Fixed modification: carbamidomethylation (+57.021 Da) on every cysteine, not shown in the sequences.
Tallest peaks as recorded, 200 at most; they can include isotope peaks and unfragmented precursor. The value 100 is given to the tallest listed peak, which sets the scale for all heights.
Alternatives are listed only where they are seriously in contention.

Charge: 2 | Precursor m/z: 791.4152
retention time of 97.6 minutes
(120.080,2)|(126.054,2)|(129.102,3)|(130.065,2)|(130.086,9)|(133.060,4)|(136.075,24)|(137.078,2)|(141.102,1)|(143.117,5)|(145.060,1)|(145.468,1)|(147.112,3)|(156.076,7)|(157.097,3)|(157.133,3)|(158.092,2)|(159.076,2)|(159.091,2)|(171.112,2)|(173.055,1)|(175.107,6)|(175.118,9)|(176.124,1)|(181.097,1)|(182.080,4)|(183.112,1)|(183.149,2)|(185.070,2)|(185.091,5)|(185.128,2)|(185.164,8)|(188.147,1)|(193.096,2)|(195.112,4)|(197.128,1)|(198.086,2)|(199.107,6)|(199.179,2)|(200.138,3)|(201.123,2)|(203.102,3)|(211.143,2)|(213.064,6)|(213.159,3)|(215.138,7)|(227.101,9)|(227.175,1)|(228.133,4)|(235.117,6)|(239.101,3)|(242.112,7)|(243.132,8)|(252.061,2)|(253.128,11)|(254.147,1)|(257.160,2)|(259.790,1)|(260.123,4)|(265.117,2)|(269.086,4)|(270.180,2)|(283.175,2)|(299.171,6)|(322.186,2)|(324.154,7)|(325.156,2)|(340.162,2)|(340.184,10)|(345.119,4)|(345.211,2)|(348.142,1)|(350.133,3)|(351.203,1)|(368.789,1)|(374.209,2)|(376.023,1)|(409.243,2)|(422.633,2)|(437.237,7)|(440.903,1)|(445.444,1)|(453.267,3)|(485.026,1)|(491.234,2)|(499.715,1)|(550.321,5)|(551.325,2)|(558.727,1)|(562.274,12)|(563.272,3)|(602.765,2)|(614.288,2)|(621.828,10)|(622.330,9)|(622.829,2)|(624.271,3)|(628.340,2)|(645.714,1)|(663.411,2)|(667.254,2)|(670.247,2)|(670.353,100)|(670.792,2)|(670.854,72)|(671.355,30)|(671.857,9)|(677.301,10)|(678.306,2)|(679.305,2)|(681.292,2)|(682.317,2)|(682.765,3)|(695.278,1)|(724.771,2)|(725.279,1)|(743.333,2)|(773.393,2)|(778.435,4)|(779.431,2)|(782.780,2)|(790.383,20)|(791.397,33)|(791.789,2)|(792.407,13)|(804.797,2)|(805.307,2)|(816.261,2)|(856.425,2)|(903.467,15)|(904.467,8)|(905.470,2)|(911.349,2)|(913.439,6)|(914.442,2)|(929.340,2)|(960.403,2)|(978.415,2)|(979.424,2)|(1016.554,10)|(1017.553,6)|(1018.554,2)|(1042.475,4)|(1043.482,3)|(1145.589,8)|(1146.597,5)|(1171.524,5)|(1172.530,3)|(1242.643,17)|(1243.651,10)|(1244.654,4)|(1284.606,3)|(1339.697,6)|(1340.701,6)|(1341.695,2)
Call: LEPPELILDANMAR
Assignment confidence: secure, 99%
Chemical formula: C69H116N18O22S
Theoretical neutral mass: 1580.8232 Da
Precursor error: -4.7 ppm
Matched intensity: 54%
Cleavages seen: 9 of 13
Protein match: Titin (Ttn, A2ASS6)
Protein positions: 19002-19015
Protein's organism: Mus musculus
Observed mass: 1580.816 Da
What each peak is: y12++ = 670.353, y12++ iso1 = 670.854, y12++ iso2 = 671.355, y11 = 1242.643, y8 = 903.467, y5 = 562.274, y6 = 677.301, y11 iso1 = 1243.651, y11++ = 621.828, y9 = 1016.554, b3 = 340.184, y11++ iso1 = 622.330, y1 = 175.118, int(EP) = 227.101, y12++ iso3 = 671.857, y8 iso1 = 904.467, b2 = 243.132, y10 = 1145.589, int(EPP) = 324.154, a2 = 215.138, b4 = 437.237, y12 = 1339.697, int(EP-CO) = 199.107, y9 iso1 = 1017.553, y12 iso1 = 1340.701, y10 iso1 = 1146.597, int(PPELI) = 550.321, y11 iso2 = 1244.654, int(PP) = 195.112, int(PELI) = 453.267, y11++ iso2 = 622.829, a4 = 409.243, int(LI-CO) = 199.179, y12 iso2 = 1341.695, y9 iso2 = 1018.554, y6 iso1 = 678.306, y1-NH3 = 158.092, y8 iso2 = 905.470, y4 = 491.234, int(PPELI) iso1 = 551.325, y6 iso2 = 679.305, int(EPP) iso1 = 325.156, int(LI) = 227.175
Apparently also in the isolation window: ALNLEEGIEYEFR (2+), giving b2 = 185.128, b3 = 299.171, y2 = 322.186, y4 = 614.288, y5 = 743.333, y7 = 913.439, y8 = 1042.475, y9 = 1171.524, y10 = 1284.606

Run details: Biological source: Mus musculus. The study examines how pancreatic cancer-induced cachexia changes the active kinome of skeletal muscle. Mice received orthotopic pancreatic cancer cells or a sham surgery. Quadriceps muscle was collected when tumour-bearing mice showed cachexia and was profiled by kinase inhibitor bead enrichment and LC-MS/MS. Sample conditions: strain: C57BL/6J; material: quadriceps muscle; extract: multiplexed kinase inhibitor bead enrichment. The digest was prepared with trypsin. These are HCD spectra acquired on Q Exactive HF.